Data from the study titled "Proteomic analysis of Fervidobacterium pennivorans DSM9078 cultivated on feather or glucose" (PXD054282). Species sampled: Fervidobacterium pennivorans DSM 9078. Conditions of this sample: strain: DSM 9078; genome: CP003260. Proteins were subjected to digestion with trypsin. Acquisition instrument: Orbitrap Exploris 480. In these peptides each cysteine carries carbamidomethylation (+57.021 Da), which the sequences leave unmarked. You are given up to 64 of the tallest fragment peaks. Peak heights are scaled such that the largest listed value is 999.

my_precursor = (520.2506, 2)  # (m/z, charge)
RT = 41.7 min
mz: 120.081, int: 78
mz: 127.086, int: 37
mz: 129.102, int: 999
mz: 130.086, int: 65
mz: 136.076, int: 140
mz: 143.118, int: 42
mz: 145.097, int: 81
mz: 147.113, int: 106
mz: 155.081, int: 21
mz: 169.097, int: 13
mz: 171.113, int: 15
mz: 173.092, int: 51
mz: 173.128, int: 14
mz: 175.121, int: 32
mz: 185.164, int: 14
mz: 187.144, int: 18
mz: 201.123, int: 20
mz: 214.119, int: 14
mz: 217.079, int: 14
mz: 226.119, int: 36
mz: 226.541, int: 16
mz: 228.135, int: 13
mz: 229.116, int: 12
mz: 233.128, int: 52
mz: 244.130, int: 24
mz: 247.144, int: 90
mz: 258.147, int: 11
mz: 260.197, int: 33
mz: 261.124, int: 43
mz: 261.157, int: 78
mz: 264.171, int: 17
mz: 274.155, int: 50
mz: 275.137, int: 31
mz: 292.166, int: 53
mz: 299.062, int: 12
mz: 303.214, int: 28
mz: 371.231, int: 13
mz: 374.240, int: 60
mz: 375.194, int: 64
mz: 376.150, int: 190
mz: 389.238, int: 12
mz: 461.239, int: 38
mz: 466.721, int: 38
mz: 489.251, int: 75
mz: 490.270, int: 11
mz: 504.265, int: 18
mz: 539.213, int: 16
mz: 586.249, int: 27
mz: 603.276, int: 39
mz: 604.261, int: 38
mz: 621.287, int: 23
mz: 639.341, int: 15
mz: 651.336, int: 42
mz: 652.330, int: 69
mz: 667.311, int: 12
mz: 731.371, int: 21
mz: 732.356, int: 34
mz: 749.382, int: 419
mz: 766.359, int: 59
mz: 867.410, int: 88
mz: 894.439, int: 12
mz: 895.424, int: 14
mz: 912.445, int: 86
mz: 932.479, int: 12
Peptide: ATTDFDELK
ID confidence: 99%
Chemical formula: C45H70N10O18
Theoretical neutral mass: 1038.4870 Da
Cleavages seen: 7 of 8
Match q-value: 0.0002
Protein: Nucleotide sugar dehydrogenase (Ferpe_0090, H9U9Q9)
Taxon: Fervidobacterium pennivorans
Neutral mass: 1038.487 Da
Residues the ladder does not order: A1-T2
Fragment matches: 120.08 immonium F, 129.10 y1-18, 130.09 y1-17, 145.10 a2, 147.11 y1, 155.08 b2-18, 173.09 b2, 260.20 y2, 371.23 y3-18, 389.24 y3, 504.27 y4, 651.34 y5, 766.36 y6, 867.41 y7